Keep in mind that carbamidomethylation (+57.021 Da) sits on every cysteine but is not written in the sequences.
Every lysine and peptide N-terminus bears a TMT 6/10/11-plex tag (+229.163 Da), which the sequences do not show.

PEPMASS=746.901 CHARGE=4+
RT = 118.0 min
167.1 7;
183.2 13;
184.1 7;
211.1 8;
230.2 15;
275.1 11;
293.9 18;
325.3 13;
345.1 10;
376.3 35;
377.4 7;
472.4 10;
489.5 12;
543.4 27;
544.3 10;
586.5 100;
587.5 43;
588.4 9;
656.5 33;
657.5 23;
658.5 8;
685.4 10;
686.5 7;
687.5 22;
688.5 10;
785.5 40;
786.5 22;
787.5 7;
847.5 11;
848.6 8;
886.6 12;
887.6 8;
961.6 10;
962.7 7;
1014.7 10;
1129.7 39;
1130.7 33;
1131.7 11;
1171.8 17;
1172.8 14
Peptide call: LEAIETQDPSLGCGLPLNCTPIK, firm, 99%
Molecular formula: C124[13C]8H220N30[15N]2O41S2 | Theoretical neutral mass: 2983.5764 Da | Bonds covered: 14 of 22 | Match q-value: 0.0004 | From protein: Histone chaperone ASF1B (ASF1B, Q9NVP2) | Protein positions: 160-182 | Order not fixed by the main ion series: L1-E2, P9-L15, P16-L17
Peak annotations:
* 293.9 = y3++
* 376.3 = y1
* 377.4 = y1 isotope
* 472.4 = b2
* 489.5 = y2
* 543.4 = b3
* 544.3 = b3 isotope
* 586.5 = y3
* 587.5 = y3 isotope
* 656.5 = b4
* 687.5 = y4
* 688.5 = y4 isotope
* 785.5 = b5
* 786.5 = b5 isotope
* 847.5 = y5
* 886.6 = b6
* 887.6 = b6 isotope
* 961.6 = y6
* 962.7 = y6 isotope
* 1014.7 = b7
* 1129.7 = b8
* 1130.7 = b8 isotope
* 1171.8 = y8
* 1172.8 = y8 isotope

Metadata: Source organism: Homo sapiens. Proteins were digested with trypsin. The instrument was Orbitrap Fusion, and the fragmentation method was HCD. Fragment masses are of low resolution, good to about 0.5 m/z.